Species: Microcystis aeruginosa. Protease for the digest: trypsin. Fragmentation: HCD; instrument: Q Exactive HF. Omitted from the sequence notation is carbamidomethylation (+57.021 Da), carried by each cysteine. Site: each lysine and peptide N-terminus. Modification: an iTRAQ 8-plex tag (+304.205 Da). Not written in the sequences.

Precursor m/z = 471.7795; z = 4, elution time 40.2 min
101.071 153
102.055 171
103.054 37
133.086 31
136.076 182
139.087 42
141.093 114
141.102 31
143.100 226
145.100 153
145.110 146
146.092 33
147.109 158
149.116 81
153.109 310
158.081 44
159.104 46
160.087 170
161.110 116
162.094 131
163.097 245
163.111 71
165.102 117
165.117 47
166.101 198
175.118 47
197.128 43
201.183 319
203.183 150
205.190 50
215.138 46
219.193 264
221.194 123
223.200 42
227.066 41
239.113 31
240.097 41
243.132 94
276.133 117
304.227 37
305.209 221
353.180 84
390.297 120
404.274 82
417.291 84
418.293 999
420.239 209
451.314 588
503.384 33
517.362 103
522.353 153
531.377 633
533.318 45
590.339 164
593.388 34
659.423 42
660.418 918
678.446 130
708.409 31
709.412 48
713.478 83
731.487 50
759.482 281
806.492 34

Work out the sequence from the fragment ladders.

The neutral mass calculated from the precursor m/z 471.7795 and charge 4+ is 1883.089 Da.

From a start of water plus a proton (19.018), the y ions read from the C-terminal end:
y1 451.314: +432.296 = K(+304.21)
y2 522.353: +71.039 = A
y3 593.388: +71.035 = A
y4 708.409: +115.021 = D
How far from the last y ion to MH+? 1175.69 = an unresolved gap

b series, N-terminal end first, starting from the mass of a proton (1.007):
b1 418.293: +417.286 = L/I with the terminal +304.21
b2 531.377: +113.084 = L/I
b3 678.446: +147.069 = F
b4 806.492: +128.046 = Q

Given the precursor mass, the b ion at 806.492 and the y ion at 708.409 break bonds that are 370.20 apart: an unresolved gap

That gives LLFQ[370.20]DAAK; these steps do not settle the rest. Each L may be isoleucine.

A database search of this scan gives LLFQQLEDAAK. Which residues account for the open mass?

Gap 370.20 -> QLE (370.185)
The whole peptide comes to 1883.098 Da, against 1883.089 measured.

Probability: 99%
Marked peaks:
ion	m/z
Q immonium	101.07
E immonium	102.06
whole tag	305.21
a1	390.30
b1	418.29
y1	451.31
a2	503.38
y2	522.35
b2	531.38
y3	593.39
b3	678.45
y4	708.41
b4	806.49